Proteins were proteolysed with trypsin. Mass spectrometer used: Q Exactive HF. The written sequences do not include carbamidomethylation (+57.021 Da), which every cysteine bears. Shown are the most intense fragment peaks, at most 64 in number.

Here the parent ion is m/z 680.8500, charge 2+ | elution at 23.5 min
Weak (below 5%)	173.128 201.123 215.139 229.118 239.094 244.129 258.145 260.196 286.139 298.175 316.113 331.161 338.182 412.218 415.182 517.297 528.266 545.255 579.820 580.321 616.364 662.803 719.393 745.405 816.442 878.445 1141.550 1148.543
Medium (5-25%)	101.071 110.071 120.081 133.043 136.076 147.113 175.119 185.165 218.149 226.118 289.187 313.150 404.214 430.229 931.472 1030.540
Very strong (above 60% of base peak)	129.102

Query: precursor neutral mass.
1359.685 Da. Working: subtract the proton mass 1.00728 from the m/z, then multiply by 2.

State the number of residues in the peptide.
The peptide is 13 residues long.

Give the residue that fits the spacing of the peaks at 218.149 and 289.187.
Gap of 71.038 observed, consistent with residue mass 71.037 for alanine (A).

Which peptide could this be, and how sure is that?
SDKVDAEVLDAAK
Est. probability: 0.99

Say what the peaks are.
129.102 -> y1-H2O+; 147.113 -> y1+; 201.123 -> y2-NH3+; 218.149 -> y2+; 286.139 -> internal-VDA; 289.187 -> y3+; 313.150 -> b3-H2O+; 316.113 -> internal-DAE; 331.161 -> b3+; 404.214 -> y4+; 412.218 -> b4-H2O+; 415.182 -> internal-VDAE; 430.229 -> b4+; 517.297 -> y5+; 545.255 -> b5+; 579.820 -> y11++; 580.321 -> y11++ iso1; 616.364 -> y6+; 745.405 -> y7+; 816.442 -> y8+; 931.472 -> y9+; 1030.540 -> y10+

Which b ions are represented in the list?
b3, b4 and b5.

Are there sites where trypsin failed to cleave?
Missed after K3; count 1.

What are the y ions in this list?
y1, y2, y3, y4, y5, y6, y7, y8, y9, y10 and y11.

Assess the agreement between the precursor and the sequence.
The expected m/z is 680.8514, making the error -2.0 ppm.